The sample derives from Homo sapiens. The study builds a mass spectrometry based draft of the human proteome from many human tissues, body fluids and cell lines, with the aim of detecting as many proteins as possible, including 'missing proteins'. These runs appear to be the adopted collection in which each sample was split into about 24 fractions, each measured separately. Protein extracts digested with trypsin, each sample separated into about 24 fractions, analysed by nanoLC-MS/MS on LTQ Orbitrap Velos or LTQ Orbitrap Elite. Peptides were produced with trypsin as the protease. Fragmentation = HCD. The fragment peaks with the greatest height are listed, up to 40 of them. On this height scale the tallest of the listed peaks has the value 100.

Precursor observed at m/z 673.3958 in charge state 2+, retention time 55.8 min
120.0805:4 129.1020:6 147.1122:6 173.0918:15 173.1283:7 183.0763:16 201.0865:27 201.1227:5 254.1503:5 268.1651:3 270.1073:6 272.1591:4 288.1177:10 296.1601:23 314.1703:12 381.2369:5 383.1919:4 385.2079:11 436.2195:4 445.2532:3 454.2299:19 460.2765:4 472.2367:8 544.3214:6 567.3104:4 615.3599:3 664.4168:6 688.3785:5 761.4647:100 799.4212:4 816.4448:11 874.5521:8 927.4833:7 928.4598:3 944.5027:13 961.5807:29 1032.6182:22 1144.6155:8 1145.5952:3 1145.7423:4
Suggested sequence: (ac)-ASLASLPPLHVAK
ID confidence: almost certain, 99%
Modifications: acetylation on the N-terminus | Formula: C62H104N16O17 | Error: +0.4 ppm | Intensity explained: 77% | Protein match: Dynactin subunit 1 (DCTN1, Q14203) | Organism: Homo sapiens | Residues whose order the peaks leave open: A1-S2, P8-A12
Explained peaks:
120.0805 4 unassigned
129.1020 6 y1-H2O
147.1122 6 y1
173.0918 15 a2
173.1283 7 unassigned
183.0763 16 b2-H2O
201.0865 27 b2
201.1227 5 y2-NH3
254.1503 5 internal-SLA-H2O
268.1651 3 unassigned
270.1073 6 unassigned
272.1591 4 internal-SLA
288.1177 10 unassigned
296.1601 23 b3-H2O
314.1703 12 b3
381.2369 5 y7++
383.1919 4 unassigned
385.2079 11 b4
436.2195 4 unassigned
445.2532 3 internal-PPLH
454.2299 19 b5-H2O
460.2765 4 unassigned
472.2367 8 b5
544.3214 6 internal-PPLHV
567.3104 4 b6-H2O
615.3599 3 internal-PPLHVA
664.4168 6 y6
688.3785 5 unassigned
761.4647 100 y7
799.4212 4 unassigned
816.4448 11 unassigned
874.5521 8 y8
927.4833 7 unassigned
928.4598 3 unassigned
944.5027 13 unassigned
961.5807 29 y9
1032.6182 22 y10
1144.6155 8 unassigned
1145.5952 3 unassigned
1145.7423 4 unassigned
Probably mixed in: AESLQQEVEALK/2 at m/z 672.85, with 288.1177 b3, 460.2765 y4, 816.4448 y7, 944.5027 y8, 1144.6155 y10